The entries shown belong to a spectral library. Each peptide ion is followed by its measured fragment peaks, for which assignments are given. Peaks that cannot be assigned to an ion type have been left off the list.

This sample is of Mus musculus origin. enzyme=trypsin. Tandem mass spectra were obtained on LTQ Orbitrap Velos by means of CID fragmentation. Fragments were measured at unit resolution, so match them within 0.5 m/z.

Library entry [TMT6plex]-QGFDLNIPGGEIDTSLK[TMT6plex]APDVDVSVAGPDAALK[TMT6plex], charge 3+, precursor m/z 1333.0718
631.42; 21% <y4>
677.35; 28% <b4>
678.39; 15% <b4 M+1>
900.49; 19% <y7>
904.48; 31% <b6>
971.54; 22% <y8>
989.55; 20% <a7>
1017.49; 59% <b7>
1056.04; 13% <y17++>
1122.92; 40% <b17++>
1156.56; 14% <y19++>
1157.67; 27% <y10>
1206.94; 48% <y20++ or b19++>
1256.76; 46% <y11>
1257.66; 28% <y11 M+1>
1371.42; 52% <b22++>
1470.71; 25% <b12 or y13>
1491.05; 100% <y26++>
1585.76; 16% <b13 or y14>
1682.81; 35% <y15>
1683.92; 62% <b29++>
1753.80; 13% <y16>
1754.88; 18% <b31++>
Probability: 99%

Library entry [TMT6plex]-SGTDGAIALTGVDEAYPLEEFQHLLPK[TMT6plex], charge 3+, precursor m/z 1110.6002
376.38; 9% <y1>
473.33; 44% <y2>
474.21; 15% <y2 M+1>
586.38; 17% <y3>
590.27; 26% <b4>
591.29; 7% <b4 M+1>
699.54; 12% <y4>
718.34; 10% <b6>
790.68; 31% <y11++>
831.35; 18% <b7>
832.52; 5% <b7 M+1>
836.55; 12% <y5>
837.58; 6% <y5 M+1>
902.43; 15% <b8>
903.58; 9% <b8 M+1>
907.68; 5% <y13++>
972.20; 12% <y14++ or b18-H2O++>
1015.51; 20% <b9>
1016.52; 9% <b9 M+1>
1158.61; 5% <y18++>
1250.65; 6% <y20++>
1272.60; 10% <b12>
1316.45; 22% <b23++>
1371.10; 32% <y23++>
1387.57; 17% <b13>
1388.68; 10% <b13 M+1>
1429.52; 100% <b25++>
1516.76; 7% <b14>
1517.56; 6% <b14 M+1>
1579.76; 27% <y11>
1580.78; 23% <y11 M+1>
1587.83; 16% <b15>
1588.80; 11% <b15 M+1>
1750.72; 22% <b16>
1751.78; 18% <b16 M+1>
Probability: 99%

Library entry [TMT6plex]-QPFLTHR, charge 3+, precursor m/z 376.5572
120.23; 2% <F immonium>
175.13; 8% <y1>
207.20; 12% <y3++>
228.16; 20% <b2++>
263.70; 11% <y4++>
301.71; 33% <b3++>
312.23; 17% <y2>
358.28; 83% <b1 or b4++>
370.65; 100% <p-H2O+++>
385.71; 5% <y6++>
408.79; 7% <b5++>
413.23; 97% <y3>
414.22; 11% <y3 M+1>
455.30; 5% <b2>
477.43; 4% <b6++>
508.34; 5% <y4-H2O>
509.30; 2% <y4-H2O M+1>
526.36; 75% <y4>
527.28; 10% <y4 M+1>
602.33; 47% <b3>
603.32; 6% <b3 M+1>
673.40; 4% <y5>
715.38; 9% <b4>
Probability: 99%

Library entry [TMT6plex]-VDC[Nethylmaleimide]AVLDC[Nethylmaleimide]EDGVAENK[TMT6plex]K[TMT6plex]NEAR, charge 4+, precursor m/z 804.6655
444.31; 10% <b2>
558.93; 100% <y11+++>
659.38; 5% <y7++>
672.42; 6% <b3>
716.23; 51% <y14+++>
743.37; 29% <b4>
744.33; 8% <b4 M+1>
759.56; 29% <y9++>
837.63; 40% <y11++>
842.37; 37% <b5>
843.38; 15% <b5 M+1>
886.19; 6% <y12-H2O++>
895.25; 33% <y12++>
924.88; 10% <y19+++>
955.55; 12% <b6>
959.68; 20% <y13++>
991.17; 58% <b19+++>
1014.71; 22% <b20+++>
1070.48; 26% <b7>
1071.52; 11% <b7 M+1>
1073.71; 27% <y14++>
1131.24; 48% <y15++>
1187.73; 29% <y16++>
1542.58; 9% <b10>
Probability: 99%